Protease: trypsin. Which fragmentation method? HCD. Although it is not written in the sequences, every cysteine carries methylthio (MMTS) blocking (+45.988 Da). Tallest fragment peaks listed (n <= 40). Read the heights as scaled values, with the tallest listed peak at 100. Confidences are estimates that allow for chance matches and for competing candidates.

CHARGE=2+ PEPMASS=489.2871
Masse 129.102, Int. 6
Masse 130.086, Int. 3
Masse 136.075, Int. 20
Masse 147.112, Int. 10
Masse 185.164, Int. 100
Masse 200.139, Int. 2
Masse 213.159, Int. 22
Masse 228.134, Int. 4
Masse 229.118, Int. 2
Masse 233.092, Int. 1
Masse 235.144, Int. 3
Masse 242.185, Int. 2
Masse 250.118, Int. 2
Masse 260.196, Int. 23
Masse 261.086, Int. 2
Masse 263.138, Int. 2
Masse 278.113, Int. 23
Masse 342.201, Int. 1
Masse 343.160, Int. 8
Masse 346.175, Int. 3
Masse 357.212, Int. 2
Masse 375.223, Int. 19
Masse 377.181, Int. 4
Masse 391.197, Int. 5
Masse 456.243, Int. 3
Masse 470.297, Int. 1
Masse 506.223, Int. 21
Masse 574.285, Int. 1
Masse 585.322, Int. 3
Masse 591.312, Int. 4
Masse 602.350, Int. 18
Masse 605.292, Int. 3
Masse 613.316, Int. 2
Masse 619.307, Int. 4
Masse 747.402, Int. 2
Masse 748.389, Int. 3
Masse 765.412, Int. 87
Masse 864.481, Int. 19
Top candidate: LVYNIDLK, firm, 99%
Mods: none | Elemental formula: C46H76N10O13 | Error: +0.3 ppm | Explained intensity: 96% | Bonds covered: 6 of 7 | Precursor neutral mass: 976.560 Da | Residues whose order the peaks leave open: N4-I5
Ions assigned:
mz,ion
147.11,y1
260.20,y2
375.22,y3
602.35,y5
765.41,y6
864.48,y7
213.16,b2
129.10,y1-H2O
130.09,y1-NH3
242.19,y2-H2O
357.21,y3-H2O
470.30,y4-H2O
585.32,y5-NH3
747.40,y6-H2O
748.39,y6-NH3
185.16,a2
200.14,internal NI-CO
228.13,internal NI
229.12,internal ID
235.14,internal VY-CO
250.12,internal YN-CO
263.14,internal VY
278.11,internal YN
342.20,internal IDL
343.16,internal NID
377.18,internal VYN
391.20,internal YNI
456.24,internal NIDL
506.22,internal YNID
136.08,immonium Y